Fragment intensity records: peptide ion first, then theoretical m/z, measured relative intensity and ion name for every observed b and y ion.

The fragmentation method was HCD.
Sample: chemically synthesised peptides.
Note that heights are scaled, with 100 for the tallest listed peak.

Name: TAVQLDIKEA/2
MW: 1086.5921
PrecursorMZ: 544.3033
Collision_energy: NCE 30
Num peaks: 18
173.092 100 b2
219.098 4 y2
272.160 26 b3
347.193 43 y3
400.219 18 b4
408.727 6 y7 2+
458.261 18 y8 2+
460.277 23 y4
499.779 2 b9 2+
513.303 6 b5
575.304 27 y5
628.330 9 b6
688.388 55 y6
741.414 7 b7
816.446 36 y7
915.515 31 y8
986.552 3 y9
998.552 1 b9

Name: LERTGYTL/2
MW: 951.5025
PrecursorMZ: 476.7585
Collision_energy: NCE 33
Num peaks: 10
132.102 67 y1
233.150 48 y2
243.134 11 b2
399.235 12 b3
500.283 3 b4
557.304 22 b5
710.383 51 y6
720.367 100 b6
821.415 49 b7
839.426 22 y7

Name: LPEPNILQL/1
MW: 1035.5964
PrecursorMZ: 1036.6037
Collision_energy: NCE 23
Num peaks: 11
211.144 1 b2
260.160 1 y2
340.187 2 b3
373.245 2 y3
551.282 16 b5
664.366 66 b6
697.424 100 y6
777.451 77 b7
826.467 11 y7
905.509 76 b8
923.520 19 y8